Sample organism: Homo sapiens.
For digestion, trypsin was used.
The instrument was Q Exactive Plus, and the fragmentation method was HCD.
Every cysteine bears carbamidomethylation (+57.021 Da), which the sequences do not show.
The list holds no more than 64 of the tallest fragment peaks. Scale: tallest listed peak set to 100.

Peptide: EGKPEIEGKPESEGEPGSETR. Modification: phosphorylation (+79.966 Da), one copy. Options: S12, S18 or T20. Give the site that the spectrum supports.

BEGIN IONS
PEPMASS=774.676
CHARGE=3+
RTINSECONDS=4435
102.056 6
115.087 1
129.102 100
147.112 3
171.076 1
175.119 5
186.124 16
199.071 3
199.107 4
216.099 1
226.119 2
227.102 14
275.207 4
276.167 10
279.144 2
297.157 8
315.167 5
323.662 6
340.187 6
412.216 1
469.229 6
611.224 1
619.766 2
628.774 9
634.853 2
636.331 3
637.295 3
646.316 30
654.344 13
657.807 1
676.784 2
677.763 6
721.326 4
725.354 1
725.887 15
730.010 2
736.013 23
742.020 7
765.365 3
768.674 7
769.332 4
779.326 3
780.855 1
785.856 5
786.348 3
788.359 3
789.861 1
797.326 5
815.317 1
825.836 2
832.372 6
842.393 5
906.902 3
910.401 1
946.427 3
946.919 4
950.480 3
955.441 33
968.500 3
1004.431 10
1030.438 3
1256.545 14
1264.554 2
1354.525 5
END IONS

S12, not S18, is consistent with y_6^2+ at 323.662, y_6 at 646.316 and y_8 at 832.372. A fit to y_2 at 276.167, y_6^2+ at 323.662 and y_6 at 646.316 is obtained with S12 and not with T20. Localized to S12: EGKPEIEGKPES(+79.97)EGEPGSETR.

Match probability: 0.99
Assigned peaks:
a_1	102.056
y_1	175.119
GK internal	186.124
PE-CO internal	199.107
PE internal	227.102
y_2	276.167
b_3-H2O	297.157
b_3	315.167
y_6^2+	323.662
PEI internal	340.187
b_4	412.216
PEIE internal	469.229
y_12-H3PO4^2+	628.774
b_6-H2O	636.331
y_6	646.316
b_6	654.344
y_12^2+	677.763
y_14-H3PO4^2+	721.326
b_14-H3PO4^2+	725.354
precursor-H3PO4^3+	742.020
precursor-H2O^3+	768.674
y_15-H3PO4^2+	785.856
b_15-H3PO4^2+	789.861
y_15-H2O^2+	825.836
y_8	832.372
y_16-H3PO4^2+	842.393
y_18-H3PO4^2+	955.441
b_9	968.500
y_18^2+	1004.431
y_10-H3PO4	1030.438
y_12-H3PO4	1256.545
y_12	1354.525